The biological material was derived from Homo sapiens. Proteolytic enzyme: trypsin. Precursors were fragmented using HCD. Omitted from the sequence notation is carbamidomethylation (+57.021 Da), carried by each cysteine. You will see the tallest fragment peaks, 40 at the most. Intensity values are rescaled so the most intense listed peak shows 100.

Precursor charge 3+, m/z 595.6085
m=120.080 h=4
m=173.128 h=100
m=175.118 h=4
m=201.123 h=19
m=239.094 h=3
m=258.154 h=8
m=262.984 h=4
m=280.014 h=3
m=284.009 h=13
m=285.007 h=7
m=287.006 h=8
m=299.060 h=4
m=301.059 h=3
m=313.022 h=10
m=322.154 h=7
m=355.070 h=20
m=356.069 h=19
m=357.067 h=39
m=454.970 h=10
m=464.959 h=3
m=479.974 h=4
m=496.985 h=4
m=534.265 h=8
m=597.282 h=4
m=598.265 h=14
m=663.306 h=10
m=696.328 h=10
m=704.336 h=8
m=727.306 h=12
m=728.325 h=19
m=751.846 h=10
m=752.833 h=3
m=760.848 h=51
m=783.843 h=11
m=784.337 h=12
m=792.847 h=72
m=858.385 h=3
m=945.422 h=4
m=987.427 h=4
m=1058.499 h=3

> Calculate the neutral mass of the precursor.
M = (m/z − 1.00728) × 3 = 1783.804 Da.

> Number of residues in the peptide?
14 residues.

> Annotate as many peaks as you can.
- 175.12: y1
- 322.15: y2
- 598.27: y4
- 727.31: y5
- 728.33: y11(2+)
- 792.85: y12(2+)
- 201.12: b2
- 945.42: b8
- 1058.50: b9
- 258.15: y2-64
- 534.27: y4-64
- 663.31: y5-64
- 696.33: y11-64(2+)
- 760.85: y12-64(2+)
- 783.84: y12-18(2+)
- 784.34: y12-17(2+)
- 173.13: a2
- 120.08: immonium F

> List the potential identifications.
SIENERDTLEFEM[Oxidation]R - 99%

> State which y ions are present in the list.
y1, y2, y4, y5, y11 and y12.

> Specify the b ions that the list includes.
b2, b8 and b9.